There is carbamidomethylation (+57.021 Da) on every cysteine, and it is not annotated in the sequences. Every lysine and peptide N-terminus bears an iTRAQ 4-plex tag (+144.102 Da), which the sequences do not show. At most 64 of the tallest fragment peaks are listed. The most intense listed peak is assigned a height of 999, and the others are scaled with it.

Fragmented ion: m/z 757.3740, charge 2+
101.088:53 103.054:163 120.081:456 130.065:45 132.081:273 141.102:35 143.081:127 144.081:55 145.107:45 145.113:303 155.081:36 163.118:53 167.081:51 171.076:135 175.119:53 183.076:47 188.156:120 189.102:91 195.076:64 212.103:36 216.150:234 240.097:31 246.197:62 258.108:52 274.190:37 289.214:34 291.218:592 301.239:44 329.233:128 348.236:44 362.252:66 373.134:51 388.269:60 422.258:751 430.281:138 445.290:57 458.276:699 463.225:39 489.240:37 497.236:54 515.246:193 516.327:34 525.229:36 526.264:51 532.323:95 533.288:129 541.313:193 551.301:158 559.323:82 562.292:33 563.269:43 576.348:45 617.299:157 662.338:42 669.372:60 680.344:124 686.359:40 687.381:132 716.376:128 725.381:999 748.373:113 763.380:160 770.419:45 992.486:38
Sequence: ALETQM[Oxidation]EEMK (prob. 0.99)
Chemical formula: C57[13C]6H108N14[15N]2O22S2 | Protein match: Myosin-11 (MYH11, P35749) | Position in protein: 1536-1545 | Species: Homo sapiens | Measured neutral mass: 1512.733 Da | Order taken from the database: none
Peak assignments:
101.088 53 none
103.054 163 none
120.081 456 none
130.065 45 none
132.081 273 none
141.102 35 none
143.081 127 none
144.081 55 none
145.107 45 none
145.113 303 none
155.081 36 none
163.118 53 none
167.081 51 none
171.076 135 none
175.119 53 none
183.076 47 none
188.156 120 a1
189.102 91 none
195.076 64 none
212.103 36 none
216.150 234 b1
240.097 31 none
246.197 62 none
258.108 52 none
274.190 37 y1-NH3
289.214 34 none
291.218 592 y1
301.239 44 a2
329.233 128 b2
348.236 44 none
362.252 66 none
373.134 51 none
388.269 60 none
422.258 751 y2
430.281 138 a3
445.290 57 none
458.276 699 b3
463.225 39 none
489.240 37 none
497.236 54 none
515.246 193 none
516.327 34 none
525.229 36 none
526.264 51 none
532.323 95 none
533.288 129 y3-H2O
541.313 193 b4-H2O
551.301 158 y3
559.323 82 b4
562.292 33 none
563.269 43 none
576.348 45 none
617.299 157 none
662.338 42 y4-H2O
669.372 60 b5-H2O
680.344 124 y4
686.359 40 none
687.381 132 b5
716.376 128 none
725.381 999 parent-CH4SO^2
748.373 113 parent-H2O^2
763.380 160 y5-CH4SO
770.419 45 b6-CH4SO
992.486 38 y7-CH4SO

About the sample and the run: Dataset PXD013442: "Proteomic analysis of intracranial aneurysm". Sample origin: Homo sapiens. Sample details: material: brain vessel tissue; groups in itraq mix: control and three intracranial aneurysm subgroups (pooled). The digest was prepared with trypsin. Fragmentation was carried out by HCD, with LTQ Orbitrap as the instrument.